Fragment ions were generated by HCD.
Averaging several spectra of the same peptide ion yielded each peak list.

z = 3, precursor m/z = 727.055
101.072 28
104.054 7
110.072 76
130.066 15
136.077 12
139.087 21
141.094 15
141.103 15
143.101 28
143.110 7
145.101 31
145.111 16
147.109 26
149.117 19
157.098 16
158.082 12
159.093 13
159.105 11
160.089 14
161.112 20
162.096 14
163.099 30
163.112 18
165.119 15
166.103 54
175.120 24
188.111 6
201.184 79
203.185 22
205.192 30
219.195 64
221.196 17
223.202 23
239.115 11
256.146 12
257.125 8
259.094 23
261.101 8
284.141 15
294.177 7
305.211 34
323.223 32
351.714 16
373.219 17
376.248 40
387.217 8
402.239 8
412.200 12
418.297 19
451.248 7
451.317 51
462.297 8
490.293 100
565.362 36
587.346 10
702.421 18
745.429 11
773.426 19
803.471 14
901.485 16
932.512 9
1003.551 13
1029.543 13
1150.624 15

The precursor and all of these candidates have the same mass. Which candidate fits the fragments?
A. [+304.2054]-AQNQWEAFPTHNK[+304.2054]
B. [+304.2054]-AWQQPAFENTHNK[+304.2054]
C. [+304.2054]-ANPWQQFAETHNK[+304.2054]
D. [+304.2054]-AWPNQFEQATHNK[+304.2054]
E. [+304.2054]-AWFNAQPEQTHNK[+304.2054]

Answer: C ([+304.2054]-ANPWQQFAETHNK[+304.2054]). Matched ions (b and y): 8 for A, 7 for B, 15 for C, 9 for D and 7 for E.

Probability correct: 99%
Ions assigned:
101.072  imm. Q
110.072  imm. H
159.093  imm. W
305.211  tag ion
351.714  y3^2+
376.248  b1
402.239  y4^2+
412.200  int PWQ
451.317  y1
462.297  a2
490.293  b2
565.362  y2
587.346  b3
702.421  y3
745.429  a4
773.426  b4
803.471  y4
901.485  b5
932.512  y5
1003.551  y6
1029.543  b6
1150.624  y7